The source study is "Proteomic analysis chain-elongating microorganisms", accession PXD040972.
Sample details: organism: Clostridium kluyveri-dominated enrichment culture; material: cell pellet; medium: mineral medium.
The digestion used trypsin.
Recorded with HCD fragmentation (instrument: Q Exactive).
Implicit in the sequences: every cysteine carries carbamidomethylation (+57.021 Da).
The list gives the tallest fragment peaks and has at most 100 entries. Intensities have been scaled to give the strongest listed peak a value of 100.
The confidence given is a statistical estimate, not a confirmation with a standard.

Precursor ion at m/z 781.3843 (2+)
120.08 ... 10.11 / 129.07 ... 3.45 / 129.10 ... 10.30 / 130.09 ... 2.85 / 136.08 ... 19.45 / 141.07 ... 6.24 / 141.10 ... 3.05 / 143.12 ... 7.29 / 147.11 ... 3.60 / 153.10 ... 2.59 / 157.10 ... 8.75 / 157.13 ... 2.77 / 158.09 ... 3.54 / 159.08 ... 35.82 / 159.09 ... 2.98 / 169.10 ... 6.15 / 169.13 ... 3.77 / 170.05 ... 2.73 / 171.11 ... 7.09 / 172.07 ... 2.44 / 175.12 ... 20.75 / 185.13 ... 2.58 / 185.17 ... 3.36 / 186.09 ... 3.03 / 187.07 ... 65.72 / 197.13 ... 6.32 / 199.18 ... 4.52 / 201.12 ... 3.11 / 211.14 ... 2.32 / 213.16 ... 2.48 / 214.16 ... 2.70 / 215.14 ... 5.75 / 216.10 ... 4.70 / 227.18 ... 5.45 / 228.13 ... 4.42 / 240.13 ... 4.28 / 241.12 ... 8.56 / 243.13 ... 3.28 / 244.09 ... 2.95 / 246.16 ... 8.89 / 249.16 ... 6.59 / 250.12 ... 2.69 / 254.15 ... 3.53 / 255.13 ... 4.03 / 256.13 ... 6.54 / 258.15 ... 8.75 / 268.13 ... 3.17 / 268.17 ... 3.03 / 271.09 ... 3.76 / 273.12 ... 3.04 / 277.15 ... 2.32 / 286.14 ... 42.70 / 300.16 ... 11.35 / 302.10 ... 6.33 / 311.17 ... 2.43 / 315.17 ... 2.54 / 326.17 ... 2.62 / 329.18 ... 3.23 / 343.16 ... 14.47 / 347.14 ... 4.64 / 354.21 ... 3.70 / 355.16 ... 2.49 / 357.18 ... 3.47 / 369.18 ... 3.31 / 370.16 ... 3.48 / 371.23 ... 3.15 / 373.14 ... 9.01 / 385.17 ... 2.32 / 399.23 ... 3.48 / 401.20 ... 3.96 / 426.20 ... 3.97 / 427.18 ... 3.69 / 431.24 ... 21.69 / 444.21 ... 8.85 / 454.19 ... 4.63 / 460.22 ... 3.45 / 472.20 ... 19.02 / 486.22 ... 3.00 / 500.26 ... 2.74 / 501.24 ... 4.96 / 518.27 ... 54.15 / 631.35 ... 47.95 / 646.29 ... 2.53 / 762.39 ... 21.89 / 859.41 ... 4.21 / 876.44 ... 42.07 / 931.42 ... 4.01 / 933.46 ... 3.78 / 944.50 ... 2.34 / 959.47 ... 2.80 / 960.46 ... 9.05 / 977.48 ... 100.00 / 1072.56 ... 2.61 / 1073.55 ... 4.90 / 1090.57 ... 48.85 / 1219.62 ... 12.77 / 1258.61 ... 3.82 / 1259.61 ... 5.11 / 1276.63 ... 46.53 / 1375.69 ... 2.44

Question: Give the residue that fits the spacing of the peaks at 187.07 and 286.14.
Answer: A gap of 99.07 fits valine (V), residue mass 99.07.

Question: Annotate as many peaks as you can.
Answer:
y(1) 175.12
y(2) 246.16
y(4) 431.24
y(5) 518.27
y(6) 631.35
y(7) 762.39
y(8) 876.44
y(9) 977.48
y(10) 1090.57
y(11) 1219.62
y(12) 1276.63
y(13) 1375.69
b(2) 187.07
b(3) 286.14
b(4) 343.16
b(5) 472.20
b(9) 931.42
y(1)-NH3 158.09
y(5)-NH3 501.24
y(8)-NH3 859.41
y(9)-NH3 960.46
y(10)-H2O 1072.56
y(10)-NH3 1073.55
y(12)-NH3 1259.61
b(3)-H2O 268.13
b(5)-H2O 454.19
a(2) 159.08
a(3) 258.15
a(4) 315.17
a(5) 444.21
int(VG-CO) 129.10
int(AV-CO) 143.12
int(VG) 157.10
int(AV) 171.11
int(GQ) 186.09
int(IT-H2O) 197.13
int(IS) 201.12
int(IT) 215.14
int(TN) 216.10
int(AVG) 228.13
int(EI) 243.13
int(SGQ) 273.12
int(GEI) 300.16
int(ITN-H2O) 311.17
int(ITN) 329.18
int(TNM) 347.14
int(VGEI) 399.23
int(GEIT) 401.20
int(ITNM) 460.22

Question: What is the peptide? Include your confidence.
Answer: DAVGEITNMISGQAR
Probability: 99%

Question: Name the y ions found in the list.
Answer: y1, y2, y4, y5, y6, y7, y8, y9, y10, y11, y12 and y13.

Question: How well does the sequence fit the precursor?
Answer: Expected m/z 781.3856; deviation -1.6 ppm.

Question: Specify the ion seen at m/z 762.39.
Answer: Ion: y(7). m/z: 762.39. Corresponds to the last 7 residues (MISGQAR), charge 1+.

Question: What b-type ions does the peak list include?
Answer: b2, b3, b4, b5 and b9.